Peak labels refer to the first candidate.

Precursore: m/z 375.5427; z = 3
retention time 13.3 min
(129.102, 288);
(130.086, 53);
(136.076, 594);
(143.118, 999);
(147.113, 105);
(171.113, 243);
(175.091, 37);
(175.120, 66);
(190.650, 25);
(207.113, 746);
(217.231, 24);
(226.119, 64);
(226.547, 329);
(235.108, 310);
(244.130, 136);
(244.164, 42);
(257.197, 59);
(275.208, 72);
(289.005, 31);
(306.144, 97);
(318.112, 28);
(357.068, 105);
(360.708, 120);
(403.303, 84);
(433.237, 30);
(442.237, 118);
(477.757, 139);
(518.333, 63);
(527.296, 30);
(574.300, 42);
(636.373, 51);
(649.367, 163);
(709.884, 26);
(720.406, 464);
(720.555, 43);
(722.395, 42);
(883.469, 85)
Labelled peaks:
ion	m/z
y1 +K	147.113
y2 +K	275.208
y3 +K	403.303
y4 +D	518.333
y5 +M	649.367
y6 +A	720.406
y6^2+	360.708
y7 +Y	883.469
y7^2+	442.237
y8^2+ +A	477.757
y9^2+ +V	527.296
b2 +AV	171.113
y1-H2O	129.102
y1-NH3	130.086
y2-H2O	257.197
y7-H2O^2+	433.237
a2	143.118
AY-CO internal	207.113
AY internal	235.108
DK internal	244.130
AYA internal	306.144
AMD internal	318.112
immonium Y	136.076
Best match: AVAYAMDKKK [99%]
Formula: C50H85N13O14S
Mass error: +0.3 ppm
Explained intensity: 84%
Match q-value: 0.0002
Protein: Peptide/nickel transport system substrate-binding protein (SAMN02745226_00411, A0A1M7S0N2)
Position in protein: 329-338
Protein's organism: Fervidobacterium gondwanense
Order not shown by the fragments: none

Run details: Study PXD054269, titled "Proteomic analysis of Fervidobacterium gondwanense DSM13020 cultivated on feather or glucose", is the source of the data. The sample was obtained from Fervidobacterium gondwanense DSM 13020. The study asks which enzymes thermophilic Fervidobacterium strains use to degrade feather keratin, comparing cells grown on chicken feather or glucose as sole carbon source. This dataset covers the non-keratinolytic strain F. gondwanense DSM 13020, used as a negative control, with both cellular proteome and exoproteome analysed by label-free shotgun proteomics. Sample details: strain: DSM 13020; genome: CP126501. Digestion was done with trypsin. Data acquired on Orbitrap Exploris 480.